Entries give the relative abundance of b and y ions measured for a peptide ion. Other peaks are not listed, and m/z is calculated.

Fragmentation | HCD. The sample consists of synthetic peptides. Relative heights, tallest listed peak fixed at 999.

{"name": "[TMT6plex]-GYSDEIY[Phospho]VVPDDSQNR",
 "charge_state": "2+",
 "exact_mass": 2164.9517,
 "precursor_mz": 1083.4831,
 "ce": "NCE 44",
 "masses": [175.12, 287.19, 289.16, 417.22, 450.26, 504.25, 537.29, 619.28, 652.31, 734.31, 781.36, 815.34, 831.36, 894.44, 930.43, 1029.50, 1137.47, 1236.54],
 "heights": [380, 430, 100, 70, 230, 999, 130, 440, 909, 20, 639, 20, 200, 310, 50, 50, 80, 10],
 "annotation": ["y1", "b1", "y2", "y3", "b2", "y4", "b3", "y5", "b4", "y6", "b5", "y13^2+", "y7", "b6", "y8", "y9", "b7", "b8"]}

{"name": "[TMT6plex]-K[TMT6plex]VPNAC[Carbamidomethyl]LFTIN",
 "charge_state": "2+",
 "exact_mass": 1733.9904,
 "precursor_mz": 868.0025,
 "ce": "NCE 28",
 "masses": [133.06, 246.14, 347.19, 484.82, 494.26, 564.83, 587.43, 621.38, 686.50, 694.91, 745.43, 801.98, 897.59, 968.63, 1049.51, 1128.66, 1241.74, 1388.81, 1489.86],
 "heights": [20, 50, 20, 20, 20, 130, 40, 340, 110, 579, 999, 320, 10, 20, 20, 30, 40, 40, 20],
 "annotation": ["y1", "y2", "y3", "b5^2+", "y4", "b6^2+", "b1", "b7^2+", "b2", "b8^2+", "b9^2+", "b10^2+", "b4", "b5", "y9", "b6", "b7", "b8", "b9"]}

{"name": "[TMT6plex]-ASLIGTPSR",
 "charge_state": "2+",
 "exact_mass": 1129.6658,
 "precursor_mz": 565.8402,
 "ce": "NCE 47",
 "masses": [175.12, 262.15, 301.21, 359.20, 388.24, 460.25, 501.32, 517.27, 614.41, 630.36, 671.43, 743.44, 772.48, 830.47],
 "heights": [779, 30, 370, 300, 839, 50, 999, 130, 340, 90, 460, 50, 70, 100],
 "annotation": ["y1", "y2", "b1", "y3", "b2", "y4", "b3", "y5", "b4", "y6", "b5", "y7", "b6", "y8"]}

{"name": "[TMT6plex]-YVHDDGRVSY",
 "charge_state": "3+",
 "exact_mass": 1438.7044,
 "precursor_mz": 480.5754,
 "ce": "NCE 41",
 "masses": [182.08, 269.11, 315.18, 372.70, 393.23, 430.21, 458.72, 474.71, 492.30, 581.30, 629.36, 696.33, 744.39, 811.36, 859.41, 916.44, 948.42],
 "heights": [60, 50, 50, 40, 999, 40, 30, 40, 679, 300, 30, 210, 20, 230, 20, 10, 40],
 "annotation": ["y1", "y2", "b3^2+", "b4^2+", "b1", "b5^2+", "b6^2+", "y8^2+", "b2", "y5", "b3", "y6", "b4", "y7", "b5", "b6", "y8"]}

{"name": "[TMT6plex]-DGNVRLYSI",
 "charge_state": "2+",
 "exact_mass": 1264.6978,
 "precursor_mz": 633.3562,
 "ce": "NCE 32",
 "masses": [132.10, 219.13, 345.20, 382.20, 386.22, 402.22, 442.76, 516.26, 524.29, 567.81, 615.33, 651.38, 750.45, 864.49, 921.52],
 "heights": [91, 545, 772, 136, 999, 91, 227, 545, 590, 681, 272, 136, 91, 45, 726],
 "annotation": ["y1", "y2", "b1", "y3", "b5^2+", "b2", "b6^2+", "b3", "b7^2+", "b8^2+", "b4", "y5", "y6", "y7", "y8"]}

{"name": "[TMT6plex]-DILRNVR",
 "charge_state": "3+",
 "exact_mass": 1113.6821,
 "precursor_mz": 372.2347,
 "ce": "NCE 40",
 "masses": [175.12, 272.67, 274.19, 329.21, 345.20, 364.24, 385.75, 388.23, 421.26, 458.28, 571.37],
 "heights": [460, 20, 90, 40, 999, 130, 180, 180, 60, 320, 70],
 "annotation": ["y1", "y4^2+", "y2", "y5^2+", "b1", "b4^2+", "y6^2+", "y3", "b5^2+", "b2", "b3"]}

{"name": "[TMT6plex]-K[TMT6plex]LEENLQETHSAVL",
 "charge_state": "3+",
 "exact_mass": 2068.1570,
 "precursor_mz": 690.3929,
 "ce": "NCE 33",
 "masses": [132.10, 231.17, 294.22, 350.76, 415.28, 479.80, 526.30, 536.82, 587.43, 593.37, 627.35, 657.40, 721.92, 772.44, 840.97, 884.49, 1185.72],
 "heights": [15, 60, 45, 45, 104, 104, 45, 253, 30, 343, 30, 492, 999, 999, 45, 30, 15],
 "annotation": ["y1", "y2", "b1^2+", "b2^2+", "b3^2+", "b4^2+", "y5", "b5^2+", "b1", "b6^2+", "y6", "b7^2+", "b8^2+", "b9^2+", "b10^2+", "b11^2+", "b6"]}

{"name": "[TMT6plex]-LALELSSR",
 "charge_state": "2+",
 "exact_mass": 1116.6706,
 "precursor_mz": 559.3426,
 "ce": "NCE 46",
 "masses": [175.12, 262.15, 296.16, 343.25, 349.18, 388.22, 414.29, 462.27, 527.38, 591.31, 656.42, 704.39, 769.50, 775.43, 856.53],
 "heights": [739, 160, 20, 589, 130, 10, 919, 430, 699, 80, 999, 90, 120, 230, 30],
 "annotation": ["y1", "y2", "y5^2+", "b1", "y3", "y7^2+", "b2", "y4", "b3", "y5", "b4", "y6", "b5", "y7", "b6"]}

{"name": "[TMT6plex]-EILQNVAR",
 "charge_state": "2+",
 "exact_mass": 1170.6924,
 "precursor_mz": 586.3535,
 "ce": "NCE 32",
 "masses": [175.12, 246.16, 345.22, 359.21, 459.27, 472.30, 585.38, 587.33, 700.41, 713.44, 813.49, 827.48, 926.55, 997.59],
 "heights": [999, 90, 60, 539, 80, 400, 539, 170, 360, 490, 589, 849, 500, 559],
 "annotation": ["y1", "y2", "y3", "b1", "y4", "b2", "b3", "y5", "y6", "b4", "y7", "b5", "b6", "b7"]}

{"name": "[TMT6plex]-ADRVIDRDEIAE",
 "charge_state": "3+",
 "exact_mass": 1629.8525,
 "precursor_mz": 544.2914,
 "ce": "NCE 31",
 "masses": [148.06, 219.10, 286.67, 336.21, 392.75, 416.23, 450.26, 461.22, 530.27, 585.83, 608.32, 650.35, 706.89, 732.35, 742.41, 847.38, 960.46, 1059.53],
 "heights": [629, 721, 610, 74, 74, 573, 999, 92, 166, 426, 851, 129, 129, 426, 185, 92, 55, 129],
 "annotation": ["y1", "y2", "b3^2+", "b4^2+", "b5^2+", "b2", "b6^2+", "y4", "y9^2+", "b8^2+", "y10^2+", "b9^2+", "b10^2+", "y6", "b11^2+", "y7", "y8", "y9"]}

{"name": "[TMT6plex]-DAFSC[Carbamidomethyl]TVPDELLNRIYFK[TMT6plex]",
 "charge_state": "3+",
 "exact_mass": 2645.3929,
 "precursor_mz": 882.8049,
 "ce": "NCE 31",
 "masses": [345.20, 376.28, 416.23, 478.30, 523.34, 535.32, 563.30, 591.86, 648.41, 650.33, 686.41, 712.93, 770.44, 799.49, 810.37, 818.97, 868.50],
 "heights": [739, 430, 559, 70, 340, 230, 480, 50, 340, 240, 440, 999, 20, 270, 210, 519, 170],
 "annotation": ["b1", "y1", "b2", "y5^2+", "y2", "y6^2+", "b3", "y7^2+", "y8^2+", "b4", "y3", "y9^2+", "y10^2+", "y4", "b5", "y11^2+", "y12^2+"]}

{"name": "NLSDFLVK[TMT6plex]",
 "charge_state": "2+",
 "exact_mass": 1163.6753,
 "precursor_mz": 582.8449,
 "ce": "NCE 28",
 "masses": [228.13, 315.17, 376.28, 430.19, 475.34, 577.26, 588.43, 690.35, 735.50, 850.52, 937.56],
 "heights": [430, 70, 779, 150, 999, 110, 559, 70, 280, 280, 689],
 "annotation": ["b2", "b3", "y1", "b4", "y2", "b5", "y3", "b6", "y4", "y5", "y6"]}